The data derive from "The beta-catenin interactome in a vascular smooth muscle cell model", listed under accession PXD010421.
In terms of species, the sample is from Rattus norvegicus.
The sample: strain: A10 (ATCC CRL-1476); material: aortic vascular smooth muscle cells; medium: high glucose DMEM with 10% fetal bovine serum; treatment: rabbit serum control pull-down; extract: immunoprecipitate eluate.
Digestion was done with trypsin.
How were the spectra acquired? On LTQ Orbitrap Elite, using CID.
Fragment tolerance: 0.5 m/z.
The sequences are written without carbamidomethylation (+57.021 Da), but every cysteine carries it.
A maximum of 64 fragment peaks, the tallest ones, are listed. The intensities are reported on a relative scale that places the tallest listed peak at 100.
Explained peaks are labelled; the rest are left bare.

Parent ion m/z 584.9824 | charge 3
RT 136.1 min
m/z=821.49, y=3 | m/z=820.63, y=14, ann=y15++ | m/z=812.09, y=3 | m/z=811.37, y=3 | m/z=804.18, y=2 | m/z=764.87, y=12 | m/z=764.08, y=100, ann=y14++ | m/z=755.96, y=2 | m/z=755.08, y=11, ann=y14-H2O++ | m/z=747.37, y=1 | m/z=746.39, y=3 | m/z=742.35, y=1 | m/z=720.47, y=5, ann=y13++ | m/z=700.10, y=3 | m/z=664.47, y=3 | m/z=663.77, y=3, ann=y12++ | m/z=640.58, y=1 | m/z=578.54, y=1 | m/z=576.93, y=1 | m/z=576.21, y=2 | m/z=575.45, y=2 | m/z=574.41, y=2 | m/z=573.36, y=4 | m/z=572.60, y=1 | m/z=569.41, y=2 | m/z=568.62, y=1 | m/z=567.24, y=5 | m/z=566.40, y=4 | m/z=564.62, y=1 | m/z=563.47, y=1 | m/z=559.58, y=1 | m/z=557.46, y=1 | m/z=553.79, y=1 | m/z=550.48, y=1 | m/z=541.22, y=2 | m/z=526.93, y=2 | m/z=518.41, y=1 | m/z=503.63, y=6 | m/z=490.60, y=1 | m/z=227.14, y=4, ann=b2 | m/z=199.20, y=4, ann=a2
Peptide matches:
* ILSISADIETIGEILK with a calcium ion in place of two protons (+37.947 Da) (unlocalised) (40%)